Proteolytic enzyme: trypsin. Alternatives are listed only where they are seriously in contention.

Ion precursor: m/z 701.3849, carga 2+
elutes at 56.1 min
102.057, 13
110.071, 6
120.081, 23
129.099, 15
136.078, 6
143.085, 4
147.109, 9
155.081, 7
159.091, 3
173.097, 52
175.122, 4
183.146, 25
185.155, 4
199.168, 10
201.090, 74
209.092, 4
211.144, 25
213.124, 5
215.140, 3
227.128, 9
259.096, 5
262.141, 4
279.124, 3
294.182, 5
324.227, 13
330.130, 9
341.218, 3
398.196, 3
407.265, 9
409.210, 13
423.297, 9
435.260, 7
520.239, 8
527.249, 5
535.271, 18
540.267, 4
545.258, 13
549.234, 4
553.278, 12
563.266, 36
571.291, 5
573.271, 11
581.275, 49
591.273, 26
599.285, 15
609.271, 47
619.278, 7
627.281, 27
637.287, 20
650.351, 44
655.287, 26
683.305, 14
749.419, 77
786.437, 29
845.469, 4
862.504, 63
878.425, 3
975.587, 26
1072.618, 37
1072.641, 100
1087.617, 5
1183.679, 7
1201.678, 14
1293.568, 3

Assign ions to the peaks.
{"262.141": "y2 +DK", "409.210": "y3 +F", "650.351": "y5 +LQ", "749.419": "y6 +V", "862.504": "y7 +I", "975.587": "y8 +L", "1072.641": "y9 +P", "1201.678": "y10 +E", "201.090": "b2 +AE", "330.130": "b3 +E", "540.267": "b5 +PL", "520.239": "y4-NH3", "845.469": "y7-NH3", "1183.679": "y10-H2O", "211.144": "internal-PL", "324.227": "internal-PLI", "341.218": "internal-VLQ", "423.297": "internal-PLIV", "120.081": "imm(F)"}

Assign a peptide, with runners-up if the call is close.
AEEPLIVLQFDK 99%

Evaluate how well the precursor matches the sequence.
Since the calculated m/z is 701.3848, the error works out to +0.1 ppm.

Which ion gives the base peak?
That peak, m/z 1072.641, is y9: the last 9 residues (PLIVLQFDK), charge 1+.

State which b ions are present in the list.
b2, b3 and b5.

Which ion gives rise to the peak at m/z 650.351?
The identity of the m/z 650.351 peak is y5: the last 5 residues (LQFDK), charge 1+.